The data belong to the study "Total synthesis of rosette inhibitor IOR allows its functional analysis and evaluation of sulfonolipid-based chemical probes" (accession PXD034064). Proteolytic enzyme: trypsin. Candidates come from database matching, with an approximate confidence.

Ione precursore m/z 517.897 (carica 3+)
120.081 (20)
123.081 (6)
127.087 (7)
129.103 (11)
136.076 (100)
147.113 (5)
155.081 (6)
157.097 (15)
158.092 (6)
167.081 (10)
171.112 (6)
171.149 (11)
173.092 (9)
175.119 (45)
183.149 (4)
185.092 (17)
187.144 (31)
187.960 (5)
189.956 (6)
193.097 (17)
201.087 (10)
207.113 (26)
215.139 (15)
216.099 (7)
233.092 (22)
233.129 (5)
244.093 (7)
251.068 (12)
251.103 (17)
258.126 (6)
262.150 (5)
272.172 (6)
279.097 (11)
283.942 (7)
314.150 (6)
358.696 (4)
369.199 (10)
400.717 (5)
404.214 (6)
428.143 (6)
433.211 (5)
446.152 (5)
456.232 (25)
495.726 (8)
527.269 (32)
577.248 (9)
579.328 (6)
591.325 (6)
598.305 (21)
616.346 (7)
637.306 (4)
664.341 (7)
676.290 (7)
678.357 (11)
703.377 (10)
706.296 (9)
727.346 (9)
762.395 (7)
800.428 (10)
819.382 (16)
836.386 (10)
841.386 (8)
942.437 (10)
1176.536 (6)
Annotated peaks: F immonium = 120.081, Y immonium = 136.076, int(PS-28) = 157.097, y1-17 = 158.092, int(PS-18) = 167.081, int(EA-28) = 173.092, y1 = 175.119, int(PS) = 185.092, int(EA) = 201.087, int(TN) = 216.099, int(NE) = 244.093, a2 = 251.103, b2 = 279.097, y3 = 369.199, int(PSFT) = 433.211, y4 = 456.232, y5 = 527.269, y6 = 598.305, y12^2 = 637.306, int(PSFTNE) = 676.290, y7 = 727.346, y8 = 841.386, y9 = 942.437, y11 = 1176.536
Interpretation: YDPSFTNEAASGHR
Confidence: 99%
Modifications: none | Theoretical neutral mass: 1550.6750 Da | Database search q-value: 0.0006 | Taxon: Salpingoeca rosetta | Stretches of unproven order: Y1-D2, S4-F5, G12-H13